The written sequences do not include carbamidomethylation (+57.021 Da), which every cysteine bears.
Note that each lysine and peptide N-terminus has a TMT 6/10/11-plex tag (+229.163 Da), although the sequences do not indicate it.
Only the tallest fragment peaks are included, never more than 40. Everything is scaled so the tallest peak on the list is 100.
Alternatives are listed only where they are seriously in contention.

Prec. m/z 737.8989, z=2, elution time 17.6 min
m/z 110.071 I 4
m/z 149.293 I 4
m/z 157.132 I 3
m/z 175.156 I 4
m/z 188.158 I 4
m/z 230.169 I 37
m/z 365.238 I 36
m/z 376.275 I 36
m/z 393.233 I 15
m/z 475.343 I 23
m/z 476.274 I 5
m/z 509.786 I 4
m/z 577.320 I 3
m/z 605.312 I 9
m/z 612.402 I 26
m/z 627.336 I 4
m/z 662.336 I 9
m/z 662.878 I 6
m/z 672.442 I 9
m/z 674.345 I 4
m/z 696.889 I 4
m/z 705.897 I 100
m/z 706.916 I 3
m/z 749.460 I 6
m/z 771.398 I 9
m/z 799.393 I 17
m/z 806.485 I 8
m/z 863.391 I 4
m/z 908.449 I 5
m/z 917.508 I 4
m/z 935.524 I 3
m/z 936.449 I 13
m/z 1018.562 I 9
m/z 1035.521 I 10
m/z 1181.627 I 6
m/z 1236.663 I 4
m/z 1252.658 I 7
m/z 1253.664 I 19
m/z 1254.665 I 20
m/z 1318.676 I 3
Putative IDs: {"YM(+15.99)EGHHVK": "firm"}
Elemental formula: C60[13C]8H105N15[15N]2O17S | Error: +1.9 ppm | Explained intensity: 74% | Backbone bonds with an ion: 7 of 7 | Source protein: Mitochondrial import inner membrane translocase subunit TIM50 (Timm50, Q9D880) | Residues: 225-232 | Species: Mus musculus | Neutral mass: 1473.783 Da
Annotation:
precursor-CH4SO++: 705.897
intact tag: 230.169
y1+: 376.275
a1+: 365.238
y3+: 612.402
y2+: 475.343
b5-CH4SO+: 799.393
b1+: 393.233
b6-CH4SO+: 936.449
b7-CH4SO+: 1035.521
y7-CH4SO+: 1018.562
b4-CH4SO+: 662.336
b3-CH4SO+: 605.312
y5+: 806.485
y4+: 749.460
imm H: 110.071
y6-H2O+: 917.508
b5+: 863.391
y6+: 935.524

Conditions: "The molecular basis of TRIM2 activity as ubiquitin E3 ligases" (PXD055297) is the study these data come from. Species in the dataset: Homo sapiens and Mus musculus. Recorded for this sample: method: TMT isobaric labelling, high pH reversed-phase fractionation, nanoLC-MS/MS DDA; fraction: fraction 11. The digest was prepared with trypsin. Fragmentation technique: HCD.